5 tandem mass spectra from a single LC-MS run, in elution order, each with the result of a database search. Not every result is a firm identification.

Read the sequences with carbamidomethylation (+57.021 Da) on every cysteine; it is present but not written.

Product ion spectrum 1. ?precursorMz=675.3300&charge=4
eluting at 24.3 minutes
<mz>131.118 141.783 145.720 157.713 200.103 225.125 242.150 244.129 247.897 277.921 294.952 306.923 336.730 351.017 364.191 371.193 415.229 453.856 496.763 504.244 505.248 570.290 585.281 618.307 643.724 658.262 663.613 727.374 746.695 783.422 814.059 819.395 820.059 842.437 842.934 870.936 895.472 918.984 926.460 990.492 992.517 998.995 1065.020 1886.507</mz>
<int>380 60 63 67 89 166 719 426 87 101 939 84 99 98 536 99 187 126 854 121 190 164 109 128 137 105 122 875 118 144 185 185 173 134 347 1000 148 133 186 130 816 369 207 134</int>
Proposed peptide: LQEAQMQQGPEAHKEPPAPSQGPGGK at M+1 60% or LQEAQMQ(deam)QGPEAHKEPPAPSQGPGGK 15% or LQEAQMQQ(deam)GPEAHKEPPAPSQGPGGK 10%
Organism: Homo sapiens
Fragment annotation, taking the likeliest candidate: 870.936 = y18^2 | 727.374 = y8 | 496.763 = y11^2 | 992.517 = y11 | 242.150 = b2 | 364.191 = y8^2 | 244.129 = y3-NH3 | 998.995 = y20^2 | 415.229 = y5 | 926.460 = y19-NH3^2 | 819.395 = y24^3 | 225.125 = b2-NH3 | 570.290 = b5 | 895.472 = y10 | 990.492 = y20-NH3^2 | 371.193 = b3 | 200.103 = internal AQ

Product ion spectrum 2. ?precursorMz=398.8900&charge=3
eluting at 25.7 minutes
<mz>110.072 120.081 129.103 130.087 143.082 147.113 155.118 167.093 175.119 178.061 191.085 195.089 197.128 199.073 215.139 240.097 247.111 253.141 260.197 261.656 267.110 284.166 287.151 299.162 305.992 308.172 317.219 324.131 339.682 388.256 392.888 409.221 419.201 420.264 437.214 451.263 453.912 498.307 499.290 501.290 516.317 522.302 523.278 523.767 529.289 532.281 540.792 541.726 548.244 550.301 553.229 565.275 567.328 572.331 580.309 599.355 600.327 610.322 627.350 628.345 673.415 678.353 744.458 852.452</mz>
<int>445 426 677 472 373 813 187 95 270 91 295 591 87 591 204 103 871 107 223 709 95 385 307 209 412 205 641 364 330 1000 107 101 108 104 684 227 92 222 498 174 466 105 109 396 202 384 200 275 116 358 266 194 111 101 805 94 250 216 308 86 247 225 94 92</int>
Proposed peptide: LGHELQQAGLK at M+1 90%
Mods: none | Theoretical neutral mass: 1192.6564 Da | Share of listed intensity explained: 43% | Organism: Homo sapiens
Fragment annotation: 388.256 = y4 | 147.113 = y1 | 437.214 = b4 | 129.103 = y1-H2O | 317.219 = y3 | 499.290 = y5-NH3 | 130.087 = y1-NH3 | 516.317 = y5 | 110.072 = imm(H) | 324.131 = internal GHE | 550.301 = b5 | 339.682 = b6^2 | 627.350 = y6-NH3 | 678.353 = b6 | 260.197 = y2 | 308.172 = b3 | 540.792 = y10^2 | 419.201 = b4-H2O | 392.888 = precursor-NH3^3 | 522.302 = a5 | 409.221 = a4

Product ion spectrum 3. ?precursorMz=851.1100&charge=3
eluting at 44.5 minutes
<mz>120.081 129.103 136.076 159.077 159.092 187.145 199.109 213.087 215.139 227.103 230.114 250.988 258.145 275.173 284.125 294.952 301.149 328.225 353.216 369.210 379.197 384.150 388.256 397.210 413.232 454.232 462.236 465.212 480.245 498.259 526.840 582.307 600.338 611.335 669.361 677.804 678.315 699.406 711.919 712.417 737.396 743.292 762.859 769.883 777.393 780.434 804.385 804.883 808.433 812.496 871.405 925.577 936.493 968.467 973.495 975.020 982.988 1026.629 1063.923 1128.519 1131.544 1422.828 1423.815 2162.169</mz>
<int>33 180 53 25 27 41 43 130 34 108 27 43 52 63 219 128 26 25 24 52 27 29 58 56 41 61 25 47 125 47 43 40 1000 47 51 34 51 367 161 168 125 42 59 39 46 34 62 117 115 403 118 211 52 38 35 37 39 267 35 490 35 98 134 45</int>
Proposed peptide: TGVKPDASDQEPEGLTLLVPDIQK at M+1 90%
Mods: none | Theoretical neutral mass: 2549.3225 Da | Share of listed intensity explained: 72% | Organism: Homo sapiens
Fragment annotation: 600.338 = y5 | 1128.519 = b11 | 812.496 = y7 | 699.406 = y6 | 1026.629 = y9 | 284.125 = internal PDA | 925.577 = y8 | 129.103 = y1-H2O | 712.417 = y13^2+i | 711.919 = y13^2 | 213.087 = internal PD | 804.883 = b16-NH3^2 | 227.103 = internal EP | 1422.828 = y13 | 275.173 = y2 | 804.385 = b16-H2O^2 | 454.232 = internal PDIQ | 762.859 = b15^2 | 388.256 = y3 | 397.210 = internal PEGL | 258.145 = b3 | 369.210 = b4-NH3 | 669.361 = b7 | 498.259 = internal PEGLT | 199.109 = internal EP-CO | 187.145 = internal LT-CO | 215.139 = internal LT | 677.804 = b13^2 | 328.225 = internal LTL | 159.077 = b2

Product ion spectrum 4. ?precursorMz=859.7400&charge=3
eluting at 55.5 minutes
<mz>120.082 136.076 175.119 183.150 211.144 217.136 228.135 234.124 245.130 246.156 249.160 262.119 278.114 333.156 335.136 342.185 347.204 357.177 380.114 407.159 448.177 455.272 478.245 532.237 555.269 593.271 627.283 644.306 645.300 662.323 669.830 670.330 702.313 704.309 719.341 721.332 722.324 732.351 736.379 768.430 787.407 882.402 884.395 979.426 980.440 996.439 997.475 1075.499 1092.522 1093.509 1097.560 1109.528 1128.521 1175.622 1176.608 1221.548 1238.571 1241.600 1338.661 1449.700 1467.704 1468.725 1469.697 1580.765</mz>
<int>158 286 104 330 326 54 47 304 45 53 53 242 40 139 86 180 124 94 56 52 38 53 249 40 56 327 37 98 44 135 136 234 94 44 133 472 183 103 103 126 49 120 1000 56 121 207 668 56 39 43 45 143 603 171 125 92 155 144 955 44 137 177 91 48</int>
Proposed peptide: NFADTLGYNIEPIMLYQDMTAR at M+1 90%
Mods: none | Theoretical neutral mass: 2575.2087 Da | Share of listed intensity explained: 81% | Organism: Homo sapiens
Fragment annotation: 884.395 = y7 | 1338.661 = y11 | 997.475 = y8 | 1128.521 = y9 | 721.332 = y6 | 183.150 = internal PI-CO | 593.271 = y5 | 211.144 = internal PI | 234.124 = a2 | 136.076 = imm(Y) | 478.245 = y4 | 262.119 = b2 | 670.330 = y11^2+i | 996.439 = b9 | 342.185 = internal PIM | 120.082 = imm(F) | 1238.571 = b11 | 1241.600 = y10 | 1109.528 = b10 | 333.156 = b3 | 1467.704 = y12 | 669.830 = y11^2 | 719.341 = b7 | 347.204 = y3 | 882.402 = b8 | 175.119 = y1 | 644.306 = b6-H2O | 357.177 = internal NIE | 702.313 = b7-NH3 | 1221.548 = b11-NH3 | 335.136 = internal GYN | 979.426 = b9-NH3 | 455.272 = internal PIML | 246.156 = y2 | 407.159 = internal YQD | 228.135 = internal NI | 1449.700 = y12-H2O | 704.309 = y6-NH3 | 278.114 = internal YN

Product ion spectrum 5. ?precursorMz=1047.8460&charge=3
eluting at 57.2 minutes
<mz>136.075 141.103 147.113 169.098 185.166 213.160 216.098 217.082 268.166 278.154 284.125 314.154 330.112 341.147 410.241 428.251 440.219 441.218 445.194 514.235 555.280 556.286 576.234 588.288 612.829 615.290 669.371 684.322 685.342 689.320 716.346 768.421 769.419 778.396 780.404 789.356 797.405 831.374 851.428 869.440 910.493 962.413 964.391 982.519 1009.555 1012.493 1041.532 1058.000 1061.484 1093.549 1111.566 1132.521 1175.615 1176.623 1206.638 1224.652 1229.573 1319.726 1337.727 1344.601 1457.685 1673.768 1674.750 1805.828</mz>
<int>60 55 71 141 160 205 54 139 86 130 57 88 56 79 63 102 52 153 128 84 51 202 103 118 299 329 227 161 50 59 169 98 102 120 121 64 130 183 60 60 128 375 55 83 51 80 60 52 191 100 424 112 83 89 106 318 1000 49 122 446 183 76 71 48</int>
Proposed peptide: VISQPDQTLEILMSELDPAVMDQFYMK 99%
Mods: none | Theoretical neutral mass: 3140.5120 Da | Share of listed intensity explained: 72% | Organism: Homo sapiens
Fragment annotation: 1229.573 = y10 | 1344.601 = y11 | 1111.566 = b10 | 962.413 = y7 | 615.290 = y10^2 | 1224.652 = b11 | 213.160 = b2 | 1061.484 = y8 | 831.374 = y6 | 1457.685 = y12 | 716.346 = y5 | 684.322 = internal PDQTLE | 185.166 = a2 | 441.218 = y3 | 169.098 = internal PA | 217.082 = internal SE | 278.154 = y2 | 445.194 = internal SELD | 1337.727 = b12 | 588.288 = y4 | 1132.521 = y9 | 1206.638 = b11-H2O | 428.251 = b4 | 1093.549 = b10-H2O | 268.166 = internal PAV | 514.235 = internal PAVMD | 982.519 = b9 | 341.147 = internal QPD | 1673.768 = y14 | 147.113 = y1 | 410.241 = b4-H2O | 869.440 = b8 | 136.075 = imm(Y) | 851.428 = b8-H2O | 284.125 = internal DPA | 141.103 = internal PA-CO | 216.098 = internal SQ | 555.280 = internal PDQTL | 1319.726 = b12-H2O

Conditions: Source species: Homo sapiens. Proteolysis was carried out with trypsin. Frag. method: HCD.